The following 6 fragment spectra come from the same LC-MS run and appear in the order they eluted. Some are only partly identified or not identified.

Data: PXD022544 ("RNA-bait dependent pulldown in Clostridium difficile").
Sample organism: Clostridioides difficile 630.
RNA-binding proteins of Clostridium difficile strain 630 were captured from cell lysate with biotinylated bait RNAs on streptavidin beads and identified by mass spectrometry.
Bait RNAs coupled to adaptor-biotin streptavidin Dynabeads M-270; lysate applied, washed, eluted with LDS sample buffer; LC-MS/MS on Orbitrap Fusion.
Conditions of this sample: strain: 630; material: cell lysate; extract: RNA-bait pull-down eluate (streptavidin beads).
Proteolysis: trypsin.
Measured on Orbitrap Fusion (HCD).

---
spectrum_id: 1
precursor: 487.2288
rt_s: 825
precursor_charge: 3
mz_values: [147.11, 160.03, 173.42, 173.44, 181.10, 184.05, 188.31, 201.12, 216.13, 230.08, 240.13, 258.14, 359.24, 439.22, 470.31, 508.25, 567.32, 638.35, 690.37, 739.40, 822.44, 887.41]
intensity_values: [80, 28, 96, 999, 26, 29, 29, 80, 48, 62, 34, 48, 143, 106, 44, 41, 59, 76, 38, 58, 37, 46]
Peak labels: 147.11 y1 | 216.13 b2 | 258.14 y2-H2O | 439.22 y3 | 508.25 y8(2+) | 567.32 y4 | 638.35 y5 | 739.40 y6
What it could be:
1. SKNDEM[+15.9949]TAKYEK, very strong
PTMs: oxidation on M6
Calculated monoisotopic mass: 1458.6661 Da

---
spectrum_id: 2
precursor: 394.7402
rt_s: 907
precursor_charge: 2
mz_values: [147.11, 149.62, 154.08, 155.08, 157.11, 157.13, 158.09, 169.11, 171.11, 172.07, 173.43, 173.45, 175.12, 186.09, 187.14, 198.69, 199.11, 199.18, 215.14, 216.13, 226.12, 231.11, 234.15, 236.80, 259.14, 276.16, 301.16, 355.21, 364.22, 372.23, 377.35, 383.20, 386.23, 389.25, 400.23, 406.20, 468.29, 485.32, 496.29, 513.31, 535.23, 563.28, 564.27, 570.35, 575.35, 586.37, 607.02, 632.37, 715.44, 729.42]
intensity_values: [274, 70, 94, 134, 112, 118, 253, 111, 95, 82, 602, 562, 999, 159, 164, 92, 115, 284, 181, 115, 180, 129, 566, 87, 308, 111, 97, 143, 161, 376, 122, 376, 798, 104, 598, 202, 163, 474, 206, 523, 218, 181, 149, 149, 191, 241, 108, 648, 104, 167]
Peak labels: 157.11 y1-H2O | 158.09 y1-NH3 | 175.12 y1 | 187.14 int IT-CO | 215.14 int IT | 259.14 y2-NH3 | 276.16 y2 | 301.16 b3 | 372.23 a4 | 383.20 b4-NH3 | 386.23 parent-NH3(2+) | 389.25 y3 | 400.23 b4 | 485.32 a5 | 496.29 b5-NH3 | 513.31 b5 | 575.35 y5 | 632.37 y6
What it could be:
1. RGSVITR, very strong
PTMs: none
Calculated monoisotopic mass: 787.4664 Da

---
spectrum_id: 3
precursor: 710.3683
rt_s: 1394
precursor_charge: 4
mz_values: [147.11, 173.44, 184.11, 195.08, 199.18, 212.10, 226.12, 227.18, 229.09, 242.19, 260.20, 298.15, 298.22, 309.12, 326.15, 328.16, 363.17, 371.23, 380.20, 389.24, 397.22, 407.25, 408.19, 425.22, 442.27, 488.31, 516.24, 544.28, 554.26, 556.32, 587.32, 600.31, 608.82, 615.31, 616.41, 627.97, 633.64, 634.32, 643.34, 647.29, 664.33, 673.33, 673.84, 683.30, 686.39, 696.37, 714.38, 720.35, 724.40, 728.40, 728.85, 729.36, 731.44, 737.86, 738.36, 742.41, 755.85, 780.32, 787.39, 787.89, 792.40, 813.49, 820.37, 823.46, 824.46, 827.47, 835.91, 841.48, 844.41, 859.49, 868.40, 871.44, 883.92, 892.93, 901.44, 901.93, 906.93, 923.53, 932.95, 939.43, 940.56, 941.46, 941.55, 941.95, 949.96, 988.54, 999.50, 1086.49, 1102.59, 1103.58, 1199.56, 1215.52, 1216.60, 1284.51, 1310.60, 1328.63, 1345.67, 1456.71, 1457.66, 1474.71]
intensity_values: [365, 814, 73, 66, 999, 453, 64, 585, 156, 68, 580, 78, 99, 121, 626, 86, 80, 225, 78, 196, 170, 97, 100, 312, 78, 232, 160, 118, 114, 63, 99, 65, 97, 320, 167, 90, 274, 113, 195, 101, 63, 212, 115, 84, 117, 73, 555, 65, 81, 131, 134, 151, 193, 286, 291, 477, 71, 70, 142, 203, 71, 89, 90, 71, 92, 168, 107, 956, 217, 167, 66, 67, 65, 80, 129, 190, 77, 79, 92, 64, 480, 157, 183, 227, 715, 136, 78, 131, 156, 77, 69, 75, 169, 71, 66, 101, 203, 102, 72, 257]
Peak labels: 147.11 y1 | 184.11 int PN-CO | 199.18 a2 | 212.10 int PN | 227.18 b2 | 229.09 int NN | 242.19 y2-H2O | 260.20 y2 | 298.22 b3 | 326.15 int PNN | 328.16 int NNV | 371.23 y3-H2O | 389.24 y3 | 425.22 int VPNN | 442.27 int KDVV | 488.31 y4 | 554.26 int PNNVE | 600.31 y10-NH3(2+) | 608.82 y10(2+) | 616.41 y5 | 633.64 y16(3+) | 664.33 y11-H2O(2+) | 673.33 y11(2+) | 683.30 int PNNVEE | 724.40 b7-H2O | 728.85 y12-H2O(2+) | 731.44 y6 | 737.86 y12(2+) | 738.36 y12(2+) M+1 | 742.41 b7 | 787.39 y13(2+) | 787.89 y13(2+) M+1 | 813.49 a8 | 823.46 b8-H2O | 824.46 b8-NH3 | 835.91 y14-NH3(2+) | 841.48 b8 | 844.41 y14(2+) | 859.49 y7 | 871.44 y23(3+) | 892.93 y15-NH3(2+) | 901.44 y15(2+) | 923.53 b9-NH3 | 940.56 b9 | 941.46 y16-NH3(2+) | 949.96 y16(2+) | 988.54 y8 | 999.50 y17(2+) | 1102.59 y9 | 1216.60 y10 | 1328.63 y11-NH3 | 1345.67 y11 | 1456.71 y12-H2O | 1457.66 y12-NH3 | 1474.71 y12
What it could be:
1. ILASNKDVVPNNVEENNEQDKVEIK, very strong
PTMs: none
Calculated monoisotopic mass: 2837.4407 Da

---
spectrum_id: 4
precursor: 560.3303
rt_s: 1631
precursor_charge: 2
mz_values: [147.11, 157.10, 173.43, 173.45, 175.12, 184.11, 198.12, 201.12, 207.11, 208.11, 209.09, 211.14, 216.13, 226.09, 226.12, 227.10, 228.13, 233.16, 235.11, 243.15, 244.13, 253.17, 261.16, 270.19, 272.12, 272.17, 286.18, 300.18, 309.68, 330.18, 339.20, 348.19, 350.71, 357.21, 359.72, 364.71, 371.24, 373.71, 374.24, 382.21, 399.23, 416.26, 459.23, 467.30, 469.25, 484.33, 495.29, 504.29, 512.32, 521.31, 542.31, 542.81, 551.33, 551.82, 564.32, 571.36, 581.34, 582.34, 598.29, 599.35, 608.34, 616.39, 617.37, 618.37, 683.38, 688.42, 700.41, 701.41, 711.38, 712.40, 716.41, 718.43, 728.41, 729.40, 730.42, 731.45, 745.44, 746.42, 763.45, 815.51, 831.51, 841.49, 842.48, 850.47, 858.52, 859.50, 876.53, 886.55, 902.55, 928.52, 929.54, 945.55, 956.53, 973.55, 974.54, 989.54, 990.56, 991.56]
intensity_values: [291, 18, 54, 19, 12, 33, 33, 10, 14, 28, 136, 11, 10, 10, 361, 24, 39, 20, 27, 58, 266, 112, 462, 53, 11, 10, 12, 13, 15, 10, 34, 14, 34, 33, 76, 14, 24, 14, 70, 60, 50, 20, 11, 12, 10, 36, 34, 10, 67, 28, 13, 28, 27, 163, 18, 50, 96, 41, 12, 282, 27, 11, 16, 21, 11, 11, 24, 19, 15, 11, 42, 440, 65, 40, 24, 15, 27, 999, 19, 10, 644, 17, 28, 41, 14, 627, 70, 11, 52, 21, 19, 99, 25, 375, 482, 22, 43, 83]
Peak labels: 147.11 y1 | 201.12 int LS | 207.11 int SF-CO | 228.13 int LN | 235.11 int SF | 243.15 y2-H2O | 244.13 y2-NH3 | 253.17 b2-NH3 | 261.16 y2 | 270.19 b2 | 300.18 b5(2+) | 348.19 int LSF | 357.21 y3-NH3 | 364.71 b6-H2O(2+) | 371.24 a3 | 373.71 b6(2+) | 374.24 y3 | 382.21 b3-NH3 | 399.23 b3 | 484.33 a4 | 495.29 b4-NH3 | 504.29 y4-NH3 | 512.32 b4 | 521.31 y4 | 551.33 parent-H2O(2+) | 551.82 parent-NH3(2+) | 571.36 a5 | 581.34 b5-H2O | 599.35 b5 | 608.34 y5 | 718.43 a6 | 728.41 b6-H2O | 746.42 b6 | 831.51 a7 | 841.49 b7-H2O | 842.48 b7-NH3 | 850.47 y7 | 859.50 b7 | 945.55 a8 | 956.53 b8-NH3 | 973.55 b8 | 989.54 y8-NH3
What it could be:
1. LRELSFLNK, very strong
PTMs: none
Calculated monoisotopic mass: 1118.6448 Da

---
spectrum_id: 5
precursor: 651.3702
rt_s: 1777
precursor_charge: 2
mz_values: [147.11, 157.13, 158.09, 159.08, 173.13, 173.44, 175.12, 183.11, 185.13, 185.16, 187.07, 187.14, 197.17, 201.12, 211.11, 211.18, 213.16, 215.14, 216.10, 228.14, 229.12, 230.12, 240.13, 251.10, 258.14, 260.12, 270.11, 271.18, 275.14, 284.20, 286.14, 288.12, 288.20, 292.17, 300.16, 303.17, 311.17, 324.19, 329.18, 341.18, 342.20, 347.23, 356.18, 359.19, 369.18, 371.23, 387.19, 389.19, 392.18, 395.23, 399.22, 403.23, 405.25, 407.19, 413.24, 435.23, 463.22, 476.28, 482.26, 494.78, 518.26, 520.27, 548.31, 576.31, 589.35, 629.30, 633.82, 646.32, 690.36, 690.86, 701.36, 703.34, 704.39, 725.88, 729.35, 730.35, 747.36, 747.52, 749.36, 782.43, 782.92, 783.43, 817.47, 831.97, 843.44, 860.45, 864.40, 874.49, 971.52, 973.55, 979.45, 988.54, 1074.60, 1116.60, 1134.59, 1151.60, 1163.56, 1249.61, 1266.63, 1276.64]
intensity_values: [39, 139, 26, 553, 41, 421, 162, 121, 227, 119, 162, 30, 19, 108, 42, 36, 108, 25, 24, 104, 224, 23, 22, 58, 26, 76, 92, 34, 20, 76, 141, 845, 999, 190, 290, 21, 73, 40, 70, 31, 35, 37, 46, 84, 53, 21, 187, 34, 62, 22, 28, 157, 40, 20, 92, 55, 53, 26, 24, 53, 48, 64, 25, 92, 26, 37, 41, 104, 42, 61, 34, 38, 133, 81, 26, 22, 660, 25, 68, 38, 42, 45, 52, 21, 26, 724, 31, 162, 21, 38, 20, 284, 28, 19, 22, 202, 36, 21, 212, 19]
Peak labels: 147.11 y1 | 211.11 b2-NH3 | 228.14 b2 | 311.17 b3-H2O | 329.18 b3 | 347.23 y3 | 476.28 y4 | 589.35 y5 | 704.39 y6 | 817.47 y7 | 874.49 y8 | 973.55 y9 | 1074.60 y10
What it could be:
1. LNTVGIDLETVK, strong
PTMs: none
Calculated monoisotopic mass: 1300.7238 Da
Probable co-eluting peptide: TGEVIALDYKITQDDIR, 3+, precursor 650.68. Ions: 159.08 b2 | 175.12 y1 | 288.12 b3 | 288.20 y2 | 387.19 b4 | 403.23 y3 | 518.26 y4 | 646.32 y5 | 747.36 y6 | 860.45 y7 | 988.54 y8 | 1151.60 y9 | 1266.63 y10

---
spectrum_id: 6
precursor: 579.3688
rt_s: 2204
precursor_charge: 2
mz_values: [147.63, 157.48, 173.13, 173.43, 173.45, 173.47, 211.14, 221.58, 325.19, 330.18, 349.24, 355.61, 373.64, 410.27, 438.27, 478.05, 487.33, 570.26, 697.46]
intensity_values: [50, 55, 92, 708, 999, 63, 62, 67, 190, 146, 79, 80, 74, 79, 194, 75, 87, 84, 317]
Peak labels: 173.13 a2 | 325.19 int PLN | 330.18 b3-H2O | 349.24 y6(2+) | 438.27 int LPLN | 487.33 y4 | 697.46 y6
What it could be:
1. VTFLPLNIIK, weak